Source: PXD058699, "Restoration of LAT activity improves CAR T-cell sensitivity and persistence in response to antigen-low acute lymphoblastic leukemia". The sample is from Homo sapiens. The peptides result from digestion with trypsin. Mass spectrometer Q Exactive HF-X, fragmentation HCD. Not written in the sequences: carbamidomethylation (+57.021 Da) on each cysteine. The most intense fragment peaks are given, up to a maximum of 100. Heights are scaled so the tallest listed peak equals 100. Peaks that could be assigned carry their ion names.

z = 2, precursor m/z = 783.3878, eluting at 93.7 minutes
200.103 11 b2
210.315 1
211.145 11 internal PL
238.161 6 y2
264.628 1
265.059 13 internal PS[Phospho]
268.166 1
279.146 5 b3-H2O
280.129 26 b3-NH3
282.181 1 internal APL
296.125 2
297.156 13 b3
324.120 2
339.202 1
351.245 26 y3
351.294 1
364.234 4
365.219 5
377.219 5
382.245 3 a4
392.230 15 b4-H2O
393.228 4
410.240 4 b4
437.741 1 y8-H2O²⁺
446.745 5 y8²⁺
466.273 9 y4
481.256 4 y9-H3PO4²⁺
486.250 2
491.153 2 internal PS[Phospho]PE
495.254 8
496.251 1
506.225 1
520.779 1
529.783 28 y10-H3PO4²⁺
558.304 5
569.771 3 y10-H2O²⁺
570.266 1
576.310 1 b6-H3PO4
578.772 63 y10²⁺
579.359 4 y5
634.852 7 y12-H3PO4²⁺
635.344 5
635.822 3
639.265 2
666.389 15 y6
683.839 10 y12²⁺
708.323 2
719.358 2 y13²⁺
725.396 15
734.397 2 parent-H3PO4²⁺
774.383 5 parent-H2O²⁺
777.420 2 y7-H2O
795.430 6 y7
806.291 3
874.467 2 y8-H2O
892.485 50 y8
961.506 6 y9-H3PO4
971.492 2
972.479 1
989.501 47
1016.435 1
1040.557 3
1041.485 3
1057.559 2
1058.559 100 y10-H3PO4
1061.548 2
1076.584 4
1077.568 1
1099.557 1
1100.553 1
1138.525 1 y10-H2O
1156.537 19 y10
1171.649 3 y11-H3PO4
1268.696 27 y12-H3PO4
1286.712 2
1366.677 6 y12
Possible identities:
* QAPLPS[Phospho]PESLDLGR[Label:13C(6)] (0.99)
Precursor error: +1.1 ppm; Matched intensity: 78%; Backbone bonds with an ion: 11 of 13; Organism: Homo sapiens; Precursor neutral mass: 1564.761 Da